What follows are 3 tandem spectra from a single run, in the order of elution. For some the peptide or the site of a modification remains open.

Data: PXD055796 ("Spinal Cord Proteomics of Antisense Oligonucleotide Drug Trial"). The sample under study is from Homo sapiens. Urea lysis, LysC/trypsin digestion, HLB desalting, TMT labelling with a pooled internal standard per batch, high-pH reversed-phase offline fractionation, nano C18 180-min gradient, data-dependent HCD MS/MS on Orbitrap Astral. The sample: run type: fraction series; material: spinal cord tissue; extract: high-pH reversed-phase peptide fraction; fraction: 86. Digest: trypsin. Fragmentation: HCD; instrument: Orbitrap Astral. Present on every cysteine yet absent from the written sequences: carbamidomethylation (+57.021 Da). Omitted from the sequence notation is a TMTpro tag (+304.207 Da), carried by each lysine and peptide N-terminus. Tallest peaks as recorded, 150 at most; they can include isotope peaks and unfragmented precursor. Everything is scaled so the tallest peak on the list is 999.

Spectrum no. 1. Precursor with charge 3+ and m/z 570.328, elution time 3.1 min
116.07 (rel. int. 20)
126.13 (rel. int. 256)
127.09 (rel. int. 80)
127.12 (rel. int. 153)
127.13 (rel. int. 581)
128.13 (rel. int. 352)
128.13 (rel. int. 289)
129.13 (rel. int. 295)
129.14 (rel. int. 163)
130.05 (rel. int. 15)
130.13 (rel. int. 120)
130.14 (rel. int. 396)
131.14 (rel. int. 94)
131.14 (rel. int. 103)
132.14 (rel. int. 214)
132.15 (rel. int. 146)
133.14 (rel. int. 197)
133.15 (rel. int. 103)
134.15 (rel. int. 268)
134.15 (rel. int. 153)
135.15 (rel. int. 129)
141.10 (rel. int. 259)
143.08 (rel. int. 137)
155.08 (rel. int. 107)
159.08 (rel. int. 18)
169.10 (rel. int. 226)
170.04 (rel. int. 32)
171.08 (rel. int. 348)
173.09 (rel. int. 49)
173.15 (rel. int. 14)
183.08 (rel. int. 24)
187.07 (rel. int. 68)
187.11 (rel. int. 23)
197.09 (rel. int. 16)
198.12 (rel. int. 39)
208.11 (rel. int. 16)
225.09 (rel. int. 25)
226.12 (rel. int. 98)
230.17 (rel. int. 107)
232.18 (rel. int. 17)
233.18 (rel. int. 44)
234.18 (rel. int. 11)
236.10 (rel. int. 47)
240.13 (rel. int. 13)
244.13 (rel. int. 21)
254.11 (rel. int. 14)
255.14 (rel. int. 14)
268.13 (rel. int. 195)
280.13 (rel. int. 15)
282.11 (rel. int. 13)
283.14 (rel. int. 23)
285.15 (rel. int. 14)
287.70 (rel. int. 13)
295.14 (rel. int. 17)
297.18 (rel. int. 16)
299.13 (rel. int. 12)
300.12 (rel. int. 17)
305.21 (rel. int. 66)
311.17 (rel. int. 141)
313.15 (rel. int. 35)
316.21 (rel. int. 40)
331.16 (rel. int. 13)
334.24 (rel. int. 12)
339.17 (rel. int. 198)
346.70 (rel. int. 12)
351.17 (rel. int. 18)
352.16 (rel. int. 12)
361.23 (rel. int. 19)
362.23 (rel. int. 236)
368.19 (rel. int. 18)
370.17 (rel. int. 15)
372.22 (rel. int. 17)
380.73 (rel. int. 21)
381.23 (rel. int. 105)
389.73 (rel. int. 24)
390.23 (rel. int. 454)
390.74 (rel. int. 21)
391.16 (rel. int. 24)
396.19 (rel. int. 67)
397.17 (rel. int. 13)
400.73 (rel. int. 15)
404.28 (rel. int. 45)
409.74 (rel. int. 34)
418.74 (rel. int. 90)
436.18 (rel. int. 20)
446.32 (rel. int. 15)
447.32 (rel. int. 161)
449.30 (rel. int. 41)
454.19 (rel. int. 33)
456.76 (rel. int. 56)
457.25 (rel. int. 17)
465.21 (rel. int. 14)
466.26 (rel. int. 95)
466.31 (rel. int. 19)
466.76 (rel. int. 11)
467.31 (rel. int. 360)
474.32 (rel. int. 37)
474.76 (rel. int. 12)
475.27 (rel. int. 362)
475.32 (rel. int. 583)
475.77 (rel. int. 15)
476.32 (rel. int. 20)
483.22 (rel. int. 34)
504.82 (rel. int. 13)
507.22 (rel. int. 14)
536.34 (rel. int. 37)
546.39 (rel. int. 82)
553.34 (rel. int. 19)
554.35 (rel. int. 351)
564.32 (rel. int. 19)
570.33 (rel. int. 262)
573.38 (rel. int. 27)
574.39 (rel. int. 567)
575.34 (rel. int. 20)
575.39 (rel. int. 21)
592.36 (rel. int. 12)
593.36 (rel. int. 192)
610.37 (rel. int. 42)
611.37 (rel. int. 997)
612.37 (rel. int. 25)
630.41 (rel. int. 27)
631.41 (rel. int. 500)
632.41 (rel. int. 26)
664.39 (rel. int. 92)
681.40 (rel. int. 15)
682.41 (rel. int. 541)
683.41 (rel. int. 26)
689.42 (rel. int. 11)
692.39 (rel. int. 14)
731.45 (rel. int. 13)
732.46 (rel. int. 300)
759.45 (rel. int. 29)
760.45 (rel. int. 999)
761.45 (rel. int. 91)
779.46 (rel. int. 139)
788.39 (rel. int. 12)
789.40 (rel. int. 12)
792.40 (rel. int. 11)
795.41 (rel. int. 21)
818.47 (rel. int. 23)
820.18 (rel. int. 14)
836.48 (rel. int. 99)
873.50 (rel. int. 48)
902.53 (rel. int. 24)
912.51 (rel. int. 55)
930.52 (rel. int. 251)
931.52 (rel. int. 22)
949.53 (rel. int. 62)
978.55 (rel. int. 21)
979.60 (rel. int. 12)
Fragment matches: none
Best candidate: no reliable match
Measured neutral mass: 1707.962 Da

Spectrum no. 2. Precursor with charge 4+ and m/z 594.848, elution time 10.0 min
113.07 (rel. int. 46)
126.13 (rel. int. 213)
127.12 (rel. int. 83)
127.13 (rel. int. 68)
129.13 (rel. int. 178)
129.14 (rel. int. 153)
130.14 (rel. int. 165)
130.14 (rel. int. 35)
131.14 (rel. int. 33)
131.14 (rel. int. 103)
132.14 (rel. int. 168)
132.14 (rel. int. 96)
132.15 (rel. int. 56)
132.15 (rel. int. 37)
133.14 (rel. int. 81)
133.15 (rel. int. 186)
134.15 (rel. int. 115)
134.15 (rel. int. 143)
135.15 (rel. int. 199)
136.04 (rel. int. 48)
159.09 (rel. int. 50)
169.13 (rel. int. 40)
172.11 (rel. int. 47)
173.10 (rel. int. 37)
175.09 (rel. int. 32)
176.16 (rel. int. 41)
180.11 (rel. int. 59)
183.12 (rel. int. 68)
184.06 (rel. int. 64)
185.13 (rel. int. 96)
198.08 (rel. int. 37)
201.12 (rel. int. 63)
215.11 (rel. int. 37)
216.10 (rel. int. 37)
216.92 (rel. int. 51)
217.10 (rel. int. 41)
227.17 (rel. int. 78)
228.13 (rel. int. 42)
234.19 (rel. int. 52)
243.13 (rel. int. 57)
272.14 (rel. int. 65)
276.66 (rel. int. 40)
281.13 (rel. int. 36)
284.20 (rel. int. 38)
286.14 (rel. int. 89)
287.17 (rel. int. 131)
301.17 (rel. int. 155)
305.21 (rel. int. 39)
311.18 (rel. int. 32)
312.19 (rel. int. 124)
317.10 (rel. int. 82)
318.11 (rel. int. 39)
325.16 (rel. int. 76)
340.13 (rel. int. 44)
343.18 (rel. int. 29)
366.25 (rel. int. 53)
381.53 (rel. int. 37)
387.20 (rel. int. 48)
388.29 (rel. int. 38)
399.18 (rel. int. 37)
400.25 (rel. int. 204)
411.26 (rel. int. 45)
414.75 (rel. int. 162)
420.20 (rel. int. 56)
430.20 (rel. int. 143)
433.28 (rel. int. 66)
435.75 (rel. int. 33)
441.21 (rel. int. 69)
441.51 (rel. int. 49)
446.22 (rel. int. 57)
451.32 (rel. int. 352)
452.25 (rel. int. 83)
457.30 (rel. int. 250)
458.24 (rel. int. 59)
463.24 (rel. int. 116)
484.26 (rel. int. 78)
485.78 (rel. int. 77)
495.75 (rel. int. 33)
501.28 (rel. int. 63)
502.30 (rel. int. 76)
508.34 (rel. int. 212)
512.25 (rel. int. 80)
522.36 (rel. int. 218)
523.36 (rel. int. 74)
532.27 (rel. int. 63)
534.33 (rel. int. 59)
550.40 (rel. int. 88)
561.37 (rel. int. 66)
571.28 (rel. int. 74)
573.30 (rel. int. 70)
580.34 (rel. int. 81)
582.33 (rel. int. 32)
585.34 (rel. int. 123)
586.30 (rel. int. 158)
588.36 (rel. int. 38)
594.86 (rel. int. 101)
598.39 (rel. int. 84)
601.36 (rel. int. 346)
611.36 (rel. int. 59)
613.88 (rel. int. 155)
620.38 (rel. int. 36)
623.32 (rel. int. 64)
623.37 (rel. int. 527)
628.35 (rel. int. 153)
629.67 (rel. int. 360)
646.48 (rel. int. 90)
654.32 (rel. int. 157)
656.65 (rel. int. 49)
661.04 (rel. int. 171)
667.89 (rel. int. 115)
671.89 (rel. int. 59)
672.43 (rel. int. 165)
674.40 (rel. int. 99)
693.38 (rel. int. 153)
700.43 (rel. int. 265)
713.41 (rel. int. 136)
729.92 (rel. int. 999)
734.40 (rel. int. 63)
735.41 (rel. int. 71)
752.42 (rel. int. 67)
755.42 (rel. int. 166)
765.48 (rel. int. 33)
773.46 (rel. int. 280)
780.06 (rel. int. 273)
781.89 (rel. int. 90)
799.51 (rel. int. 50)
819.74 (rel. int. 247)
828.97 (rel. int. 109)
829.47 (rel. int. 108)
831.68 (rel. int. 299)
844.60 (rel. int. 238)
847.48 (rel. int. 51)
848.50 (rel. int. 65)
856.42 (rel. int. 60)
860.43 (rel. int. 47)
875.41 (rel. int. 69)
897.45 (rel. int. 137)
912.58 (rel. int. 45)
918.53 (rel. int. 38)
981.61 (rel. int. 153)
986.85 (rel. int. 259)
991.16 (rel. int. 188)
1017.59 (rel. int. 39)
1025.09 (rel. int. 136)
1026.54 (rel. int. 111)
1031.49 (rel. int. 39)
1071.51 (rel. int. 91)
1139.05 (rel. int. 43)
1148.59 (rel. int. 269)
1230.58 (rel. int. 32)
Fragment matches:
ion	m/z
y1 +K	451.32
y2 +G	508.34
y3 +D	623.37
y3(2+)	312.19
y4 +E	752.42
b2 +GA	433.28
b4 +PA	601.36
b5 +V	700.43
b6 +V	799.51
b7 +I	912.58
y4-18	734.40
y5-18	847.48
y6-18	918.53
y7-18	1017.59
b8-18	981.61
a5	672.43
tag ion	305.21
reporter	126.13
reporter	127.12
reporter	127.13
reporter	129.13
reporter	129.14
reporter	130.14
reporter	130.14
reporter	131.14
reporter	131.14
reporter	132.14
reporter	132.14
reporter	132.15
reporter	132.15
reporter	133.14
reporter	133.15
reporter	134.15
reporter	134.15
reporter	135.15
Best candidate: GAPAVVISQ(deam)GRVALEDGK
Match probability: 90%
From protein: Dihydropyrimidinase-related protein 4 (DPYSL4, O14531)
Taxon: Homo sapiens
Measured neutral mass: 2375.363 Da
Order not fixed by the main ion series: G1-A2, P3-A4, S8-L14

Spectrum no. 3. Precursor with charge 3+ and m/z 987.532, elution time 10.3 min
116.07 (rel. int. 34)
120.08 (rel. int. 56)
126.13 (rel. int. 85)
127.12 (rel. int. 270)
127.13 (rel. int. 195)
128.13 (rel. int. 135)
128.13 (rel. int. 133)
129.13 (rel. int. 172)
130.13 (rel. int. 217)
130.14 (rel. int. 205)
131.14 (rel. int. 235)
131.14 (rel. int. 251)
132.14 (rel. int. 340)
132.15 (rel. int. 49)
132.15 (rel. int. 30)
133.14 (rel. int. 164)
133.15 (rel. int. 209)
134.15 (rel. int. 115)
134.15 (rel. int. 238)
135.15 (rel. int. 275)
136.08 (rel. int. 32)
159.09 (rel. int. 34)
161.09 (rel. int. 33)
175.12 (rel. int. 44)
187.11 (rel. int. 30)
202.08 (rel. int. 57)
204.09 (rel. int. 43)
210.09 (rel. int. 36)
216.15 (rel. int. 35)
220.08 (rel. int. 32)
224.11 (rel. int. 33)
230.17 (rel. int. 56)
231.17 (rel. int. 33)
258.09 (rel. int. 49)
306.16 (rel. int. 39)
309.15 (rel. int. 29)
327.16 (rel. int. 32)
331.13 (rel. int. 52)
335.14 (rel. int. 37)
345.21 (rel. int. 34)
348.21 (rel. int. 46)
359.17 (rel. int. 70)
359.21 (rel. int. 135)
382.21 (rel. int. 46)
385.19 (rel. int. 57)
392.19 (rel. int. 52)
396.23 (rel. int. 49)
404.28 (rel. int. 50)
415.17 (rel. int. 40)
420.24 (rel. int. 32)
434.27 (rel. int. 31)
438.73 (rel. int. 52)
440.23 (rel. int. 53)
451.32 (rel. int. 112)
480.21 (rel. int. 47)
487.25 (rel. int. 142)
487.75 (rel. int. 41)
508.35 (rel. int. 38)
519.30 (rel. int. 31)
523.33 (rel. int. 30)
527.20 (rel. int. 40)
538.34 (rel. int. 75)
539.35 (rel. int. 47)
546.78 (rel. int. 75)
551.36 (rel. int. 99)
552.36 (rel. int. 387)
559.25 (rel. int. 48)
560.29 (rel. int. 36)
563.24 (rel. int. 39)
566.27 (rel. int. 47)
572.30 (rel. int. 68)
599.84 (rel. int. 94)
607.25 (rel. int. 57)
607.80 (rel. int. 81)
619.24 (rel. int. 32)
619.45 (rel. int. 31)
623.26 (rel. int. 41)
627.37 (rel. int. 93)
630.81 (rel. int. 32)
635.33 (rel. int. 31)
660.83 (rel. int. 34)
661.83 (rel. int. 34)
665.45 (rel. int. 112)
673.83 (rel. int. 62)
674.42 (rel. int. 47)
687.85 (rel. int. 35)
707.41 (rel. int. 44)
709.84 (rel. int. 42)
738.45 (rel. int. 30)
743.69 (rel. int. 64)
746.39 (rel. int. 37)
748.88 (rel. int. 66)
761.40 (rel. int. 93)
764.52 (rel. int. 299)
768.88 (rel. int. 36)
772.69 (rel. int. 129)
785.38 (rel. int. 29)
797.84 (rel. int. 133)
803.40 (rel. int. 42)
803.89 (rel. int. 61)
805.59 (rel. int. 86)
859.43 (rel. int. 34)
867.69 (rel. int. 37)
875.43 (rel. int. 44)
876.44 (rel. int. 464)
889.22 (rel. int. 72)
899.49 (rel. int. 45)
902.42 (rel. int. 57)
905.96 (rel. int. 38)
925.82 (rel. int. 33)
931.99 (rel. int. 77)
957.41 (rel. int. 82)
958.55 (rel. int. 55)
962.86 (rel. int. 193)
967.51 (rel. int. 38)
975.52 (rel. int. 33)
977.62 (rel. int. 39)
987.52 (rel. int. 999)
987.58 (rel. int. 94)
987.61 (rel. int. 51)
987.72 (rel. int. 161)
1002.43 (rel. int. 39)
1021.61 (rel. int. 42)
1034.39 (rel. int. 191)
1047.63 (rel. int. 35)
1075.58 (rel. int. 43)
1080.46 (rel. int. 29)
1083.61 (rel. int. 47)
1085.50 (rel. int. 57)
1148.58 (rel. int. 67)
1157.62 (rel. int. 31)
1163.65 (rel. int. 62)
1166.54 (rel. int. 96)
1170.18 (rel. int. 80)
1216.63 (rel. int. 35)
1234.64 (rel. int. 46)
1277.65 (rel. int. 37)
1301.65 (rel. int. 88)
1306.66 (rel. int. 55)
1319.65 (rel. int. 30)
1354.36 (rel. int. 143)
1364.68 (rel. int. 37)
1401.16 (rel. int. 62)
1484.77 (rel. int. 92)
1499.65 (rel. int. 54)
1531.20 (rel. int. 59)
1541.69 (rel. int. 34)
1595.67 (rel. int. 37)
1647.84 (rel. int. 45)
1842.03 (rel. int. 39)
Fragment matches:
ion	m/z
y1 +K	451.32
y2 +T	552.36
y3 +I	665.45
y4 +V	764.52
y6 +NV	977.62
b1 +V	404.28
b4 +NNE	761.40
b5 +D	876.44
b8 +PFR(cit)	1277.65
b9 +S	1364.68
b11(2+) +AT	768.88
b19(2+)	1148.58
y7-17	1047.63
b5-17	859.43
b8-17(2+)	630.81
b9-18(2+)	673.83
b10-17(2+)	709.84
b12-18(2+)	803.40
b12-17(2+)	803.89
parent(3+)	987.52
internal-FR(cit)S	392.19
F immonium	120.08
reporter	126.13
reporter	127.12
reporter	127.13
reporter	128.13
reporter	128.13
reporter	129.13
reporter	130.13
reporter	130.14
reporter	131.14
reporter	131.14
reporter	132.14
reporter	132.15
reporter	132.15
reporter	133.14
reporter	133.15
reporter	134.15
reporter	134.15
reporter	135.15
Best candidate: VNNEDPFR(cit)SATSSSVSNVVITK
Match probability: 90%
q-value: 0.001
From protein: Epidermal growth factor receptor substrate 15 (EPS15, P42566)
Taxon: Homo sapiens
Measured neutral mass: 2959.574 Da
Order not fixed by the main ion series: N2-E4, P6-R8, A10-T11, S12-S16, N17-V18